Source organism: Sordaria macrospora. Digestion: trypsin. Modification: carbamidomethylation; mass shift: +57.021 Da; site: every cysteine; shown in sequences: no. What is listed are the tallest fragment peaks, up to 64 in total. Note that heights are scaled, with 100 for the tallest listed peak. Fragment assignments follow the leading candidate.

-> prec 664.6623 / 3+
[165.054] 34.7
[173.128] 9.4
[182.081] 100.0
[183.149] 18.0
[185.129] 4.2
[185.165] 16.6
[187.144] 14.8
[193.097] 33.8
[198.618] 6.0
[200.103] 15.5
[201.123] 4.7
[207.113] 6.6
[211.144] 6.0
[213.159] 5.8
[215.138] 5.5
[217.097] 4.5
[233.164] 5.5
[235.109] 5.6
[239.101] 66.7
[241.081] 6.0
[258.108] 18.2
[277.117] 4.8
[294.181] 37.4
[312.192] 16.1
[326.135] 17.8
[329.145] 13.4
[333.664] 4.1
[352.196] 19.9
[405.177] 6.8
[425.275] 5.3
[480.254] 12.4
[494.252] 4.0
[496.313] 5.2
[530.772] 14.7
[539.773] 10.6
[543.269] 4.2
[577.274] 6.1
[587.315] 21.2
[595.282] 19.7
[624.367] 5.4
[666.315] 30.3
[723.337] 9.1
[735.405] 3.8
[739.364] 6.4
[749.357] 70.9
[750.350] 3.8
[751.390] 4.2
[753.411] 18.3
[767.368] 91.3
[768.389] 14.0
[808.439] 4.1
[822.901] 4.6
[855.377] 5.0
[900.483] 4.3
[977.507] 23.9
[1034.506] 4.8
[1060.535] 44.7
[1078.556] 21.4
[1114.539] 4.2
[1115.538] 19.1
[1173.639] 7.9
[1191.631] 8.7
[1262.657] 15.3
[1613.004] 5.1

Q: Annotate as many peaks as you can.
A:
182.081,y1
239.101,y2
326.135,y3
352.196,b3
480.254,b4
595.282,b5
666.315,b6
333.664,b6^2
767.368,b7
977.507,b9
1078.556,b10
539.773,b10^2
1191.631,b11
1262.657,b12
577.274,b5-H2O
749.357,b7-H2O
750.350,b7-NH3
1060.535,b10-H2O
530.772,b10-H2O^2
1173.639,b11-H2O
587.315,b11-H2O^2
751.390,b14-H2O^2
183.149,internal PL-CO
185.129,internal LA
187.144,internal LT-CO
200.103,internal AQ
211.144,internal PL
215.138,internal LT
258.108,internal QE
277.117,internal EF
294.181,internal TPL-H2O
312.192,internal TPL
329.145,internal AQE
405.177,internal QEF
425.275,internal PLTL
496.313,internal PLTLA
624.367,internal PLTLAQ

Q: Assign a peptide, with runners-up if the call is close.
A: THLQDATPLTLAQEFSGY
Certainty: 0.99

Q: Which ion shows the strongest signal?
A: m/z 182.081 represents y1, namely the last residue (Y), charge 1+.

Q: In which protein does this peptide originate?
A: fumarate hydratase (SMACR_05224, A0A8S8ZTA8), residues 253 to 270.

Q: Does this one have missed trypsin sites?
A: Missed sites: 0.